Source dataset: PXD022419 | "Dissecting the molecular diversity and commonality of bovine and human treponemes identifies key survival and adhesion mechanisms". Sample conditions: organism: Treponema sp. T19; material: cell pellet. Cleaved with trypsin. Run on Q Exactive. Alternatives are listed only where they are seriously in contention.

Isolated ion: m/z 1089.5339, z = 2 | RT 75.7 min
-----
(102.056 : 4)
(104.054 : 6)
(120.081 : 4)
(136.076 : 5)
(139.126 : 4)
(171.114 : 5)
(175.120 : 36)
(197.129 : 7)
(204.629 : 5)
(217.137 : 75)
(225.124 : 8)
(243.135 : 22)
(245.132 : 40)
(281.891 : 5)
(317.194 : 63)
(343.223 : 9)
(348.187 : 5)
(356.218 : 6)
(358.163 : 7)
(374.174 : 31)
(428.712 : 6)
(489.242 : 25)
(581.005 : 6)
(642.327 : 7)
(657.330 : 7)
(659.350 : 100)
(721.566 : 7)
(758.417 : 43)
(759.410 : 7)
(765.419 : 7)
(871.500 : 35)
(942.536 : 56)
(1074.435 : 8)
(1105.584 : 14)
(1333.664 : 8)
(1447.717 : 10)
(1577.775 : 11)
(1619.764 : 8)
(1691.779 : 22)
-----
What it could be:
- MLELDENNNYALVGLGDAAR, probability 0.99
Modified residues: none
Elemental formula: C92H148N26O33S
Monoisotopic mass: 2177.0423 Da
Error: +5.0 ppm
Explained intensity: 85%
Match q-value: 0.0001
Measured neutral mass: 2177.053 Da
Order not shown by the fragments: M1-L2, D5-E6, G14-L15, G16-D17
Annotation:
* 102.056 = immonium E
* 104.054 = immonium M
* 136.076 = immonium Y
* 171.114 = internal-GL
* 175.120 = y1
* 217.137 = a2
* 225.124 = internal-LE-H2O
* 243.135 = internal-LE
* 245.132 = b2
* 317.194 = y3
* 356.218 = internal-LEL
* 358.163 = internal-ELD
* 374.174 = b3
* 489.242 = y5
* 642.327 = y7-NH3
* 659.350 = y7
* 758.417 = y8
* 871.500 = y9
* 942.536 = y10
* 1105.584 = y11
* 1333.664 = y13
* 1447.717 = y14
* 1691.779 = y16